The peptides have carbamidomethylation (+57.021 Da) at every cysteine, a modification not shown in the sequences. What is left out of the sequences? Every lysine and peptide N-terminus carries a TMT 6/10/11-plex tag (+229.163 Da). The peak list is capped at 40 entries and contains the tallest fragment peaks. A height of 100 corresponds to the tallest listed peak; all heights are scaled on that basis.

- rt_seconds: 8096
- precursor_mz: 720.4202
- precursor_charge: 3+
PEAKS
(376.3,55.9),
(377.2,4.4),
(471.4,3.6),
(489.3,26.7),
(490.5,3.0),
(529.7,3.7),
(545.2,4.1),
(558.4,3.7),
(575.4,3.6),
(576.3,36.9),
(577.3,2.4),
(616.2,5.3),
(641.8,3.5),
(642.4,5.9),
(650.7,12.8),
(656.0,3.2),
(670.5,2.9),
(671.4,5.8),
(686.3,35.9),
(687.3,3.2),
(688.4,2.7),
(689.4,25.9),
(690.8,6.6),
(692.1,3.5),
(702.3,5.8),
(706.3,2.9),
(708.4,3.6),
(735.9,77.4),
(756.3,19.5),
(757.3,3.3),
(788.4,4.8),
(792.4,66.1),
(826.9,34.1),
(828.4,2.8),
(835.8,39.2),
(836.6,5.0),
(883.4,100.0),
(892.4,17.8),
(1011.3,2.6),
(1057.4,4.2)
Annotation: y1 +K (376.3); y2 +L (489.3); y3 +S (576.3); y4 +L (689.4); y5 +V (788.4); y11++ (702.3); b4 (642.4); b5 +N (756.3); b8 +PGF (1057.4); b10++ +QD (650.7); b11++ +A (686.3); b12++ +V (735.9); b13++ +L (792.4); b14++ +S (835.8); y2-H2O (471.4); y4-H2O (671.4); b14-H2O++ (826.9); b15-H2O++ (883.4); b15++ or b7-H2O (892.4); y1 isotope (377.2); y2 isotope (490.5); y3 isotope (577.3); b5 isotope (757.3)
Sequence: ALDLNPGFQDAVLSLK
Match probability: 0.99
Monoisotopic mass: 2158.2403 Da; Mass error: -0.7 ppm; Share of listed intensity explained: 90%; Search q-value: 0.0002; Protein match: Tetratricopeptide repeat protein 32 (Ttc32, Q9DAC7); Residues: 115-130

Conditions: The sample is from Mus musculus. The sample: material: liver; strain: Collaborative Cross inbred strains (mixed); mixed: 10 Collaborative Cross mice of both sexes plus pooled reference channel. Digestion was done with trypsin. Instrument = Orbitrap Fusion Lumos; fragmentation = CID. Expect fragment mass errors of up to 0.5 m/z.